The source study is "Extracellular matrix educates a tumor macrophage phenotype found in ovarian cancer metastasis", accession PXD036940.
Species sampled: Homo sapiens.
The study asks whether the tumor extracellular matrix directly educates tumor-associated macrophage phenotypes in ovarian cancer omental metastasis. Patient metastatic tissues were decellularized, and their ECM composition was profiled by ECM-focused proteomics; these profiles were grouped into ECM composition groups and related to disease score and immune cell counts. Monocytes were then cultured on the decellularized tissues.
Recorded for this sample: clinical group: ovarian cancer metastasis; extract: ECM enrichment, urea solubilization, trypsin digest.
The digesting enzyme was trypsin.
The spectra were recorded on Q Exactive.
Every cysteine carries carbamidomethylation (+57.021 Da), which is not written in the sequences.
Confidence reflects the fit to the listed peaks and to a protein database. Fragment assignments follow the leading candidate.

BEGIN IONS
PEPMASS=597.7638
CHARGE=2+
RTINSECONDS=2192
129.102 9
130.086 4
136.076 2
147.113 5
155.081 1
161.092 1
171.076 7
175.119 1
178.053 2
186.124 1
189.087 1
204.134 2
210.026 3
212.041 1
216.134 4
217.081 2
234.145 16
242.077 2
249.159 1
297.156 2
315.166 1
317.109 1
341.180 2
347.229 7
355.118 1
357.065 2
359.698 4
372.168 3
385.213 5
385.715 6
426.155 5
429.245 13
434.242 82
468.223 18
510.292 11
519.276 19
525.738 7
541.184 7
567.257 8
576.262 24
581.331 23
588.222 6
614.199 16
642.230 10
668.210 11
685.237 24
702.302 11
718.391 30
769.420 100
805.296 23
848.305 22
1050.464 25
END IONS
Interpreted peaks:
y6: 718.39
y9: 1050.46
b6: 685.24
y5: 581.33
b7: 848.31
y8 2+: 468.22
b5: 614.20
y2: 234.15
y4: 510.29
y1-H2O: 129.10
y9 2+: 525.74
y3: 347.23
int. GCHA: 426.16
y1: 147.11
y2-H2O: 216.13
y1-NH3: 130.09
y6 2+: 359.70
int. HAY: 372.17
b2-H2O: 242.08
Imm-Y: 136.08
int. GCH: 355.12
b3: 317.11
Candidates, best first:
* [Carbamyl]-TDGCHAYLSK, 0.90
Explained intensity: 40% | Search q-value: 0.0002 | Source protein: Adenylyl cyclase-associated protein 1 (CAP1, Q01518) | Position in protein: 413-422 | Protein's organism: Homo sapiens | Observed mass: 1193.513 Da | Order not fixed by the main ion series: none